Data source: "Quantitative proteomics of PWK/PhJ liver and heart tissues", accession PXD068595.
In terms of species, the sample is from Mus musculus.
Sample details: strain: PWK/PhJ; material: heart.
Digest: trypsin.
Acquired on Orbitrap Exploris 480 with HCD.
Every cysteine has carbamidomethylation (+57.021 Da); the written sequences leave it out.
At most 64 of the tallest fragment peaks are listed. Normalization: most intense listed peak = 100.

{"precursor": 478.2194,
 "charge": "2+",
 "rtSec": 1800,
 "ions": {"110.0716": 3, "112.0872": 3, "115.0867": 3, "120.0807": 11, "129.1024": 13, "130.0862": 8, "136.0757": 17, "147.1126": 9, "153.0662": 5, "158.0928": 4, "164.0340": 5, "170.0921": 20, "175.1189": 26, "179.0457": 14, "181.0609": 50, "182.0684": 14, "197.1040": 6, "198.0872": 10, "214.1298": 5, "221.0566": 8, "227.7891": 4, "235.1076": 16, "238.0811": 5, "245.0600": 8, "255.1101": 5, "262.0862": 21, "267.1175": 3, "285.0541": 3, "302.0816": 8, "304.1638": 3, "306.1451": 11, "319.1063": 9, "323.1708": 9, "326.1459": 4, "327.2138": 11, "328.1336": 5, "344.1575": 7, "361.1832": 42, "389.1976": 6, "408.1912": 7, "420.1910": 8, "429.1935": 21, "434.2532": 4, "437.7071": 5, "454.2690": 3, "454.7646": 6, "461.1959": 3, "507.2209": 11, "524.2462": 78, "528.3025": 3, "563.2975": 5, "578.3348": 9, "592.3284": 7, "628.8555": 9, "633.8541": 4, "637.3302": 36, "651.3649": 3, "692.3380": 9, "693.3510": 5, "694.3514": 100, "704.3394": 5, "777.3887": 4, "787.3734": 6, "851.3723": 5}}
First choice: NM[+15.9949]GLYGER
Probability: 99%
Calculated monoisotopic mass: 954.4229 Da | Precursor mass error: +1.4 ppm | Share of listed intensity explained: 51% | Cleavages seen: 6 of 7 | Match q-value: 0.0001 | Observed mass: 954.424 Da | Stretches of unproven order: N1-M2
Explained peaks:
175.1189 y1
304.1638 y2
361.1832 y3
524.2462 y4
637.3302 y5
694.3514 y6
262.0862 b2
319.1063 b3
158.0928 y1-17
344.1575 y3-17
507.2209 y4-17
777.3887 y7-64
198.0872 b2-64
245.0600 b2-17
255.1101 b3-64
302.0816 b3-17
112.0872 Imm-R-17
136.0757 Imm-Y